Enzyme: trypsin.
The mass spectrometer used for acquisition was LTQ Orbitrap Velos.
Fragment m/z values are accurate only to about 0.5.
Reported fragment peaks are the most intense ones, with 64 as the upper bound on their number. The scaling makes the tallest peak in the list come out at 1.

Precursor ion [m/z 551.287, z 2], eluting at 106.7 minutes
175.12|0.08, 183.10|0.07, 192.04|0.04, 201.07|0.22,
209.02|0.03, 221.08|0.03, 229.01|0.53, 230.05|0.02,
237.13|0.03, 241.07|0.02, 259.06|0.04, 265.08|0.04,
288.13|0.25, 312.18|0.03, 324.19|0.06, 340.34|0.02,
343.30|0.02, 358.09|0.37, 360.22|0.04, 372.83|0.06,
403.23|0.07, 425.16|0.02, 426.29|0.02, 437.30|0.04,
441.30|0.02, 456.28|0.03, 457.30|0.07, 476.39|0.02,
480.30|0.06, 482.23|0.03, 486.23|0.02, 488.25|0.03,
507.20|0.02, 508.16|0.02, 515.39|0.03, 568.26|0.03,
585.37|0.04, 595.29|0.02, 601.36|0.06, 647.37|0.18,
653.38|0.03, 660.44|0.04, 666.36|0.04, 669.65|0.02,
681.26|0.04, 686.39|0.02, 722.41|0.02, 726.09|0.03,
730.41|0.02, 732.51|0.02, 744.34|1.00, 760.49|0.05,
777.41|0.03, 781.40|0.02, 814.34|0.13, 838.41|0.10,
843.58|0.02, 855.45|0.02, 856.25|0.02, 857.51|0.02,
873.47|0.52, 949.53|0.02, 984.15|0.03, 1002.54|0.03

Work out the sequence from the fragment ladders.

Precursor record: m/z 551.287 | charge 2+ | neutral mass 1100.559 Da.

The y ladder begins at 19.018 (water plus a proton) and is read from the C-terminus:
y1 175.12: +156.10 = R
y2 288.13: +113.01 = L/I
y3 403.23: +115.10 = D
y5 647.37: +244.14 = maybe D + E, or F + P, or L/I + M, or M(+15.99) + P; order not shown
y6 744.34: +96.97 = P
y7 873.47: +129.13 = E
y8 1002.54: +129.07 = E
Going from the last y ion to the whole peptide (MH+): 99.03 = V

b ladder (N-terminus first), start = proton (1.007):
b2 229.01: +228.00 = maybe D + L/I, or E + V, or M + P, or N + N; order not shown
b3 358.09: +129.08 = E
b 814.34: +456.25 = an open gap
Taking water and the last b ion from MH+ leaves 269.22 = maybe L/I + R; order not shown

These singly charged ions give only part of the sequence: VEEP<244.14>DLR. Mass does not tell L from I, so L stands for either.

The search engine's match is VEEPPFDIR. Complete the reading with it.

Gap 244.14 -> PF (244.121)
Calculated mass 1100.550 Da; observed 1100.559 Da.

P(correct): 99%
Ions assigned: y1 (175.12) | a2 (201.07) | b2 (229.01) | y2 (288.13) | y5++ (324.19) | b3 (358.09) | y3 (403.23) | y5 (647.37) | b6-H2O (681.26) | y6 (744.34) | b7 (814.34) | y7-H2O (855.45) | y7 (873.47) | y8 (1002.54)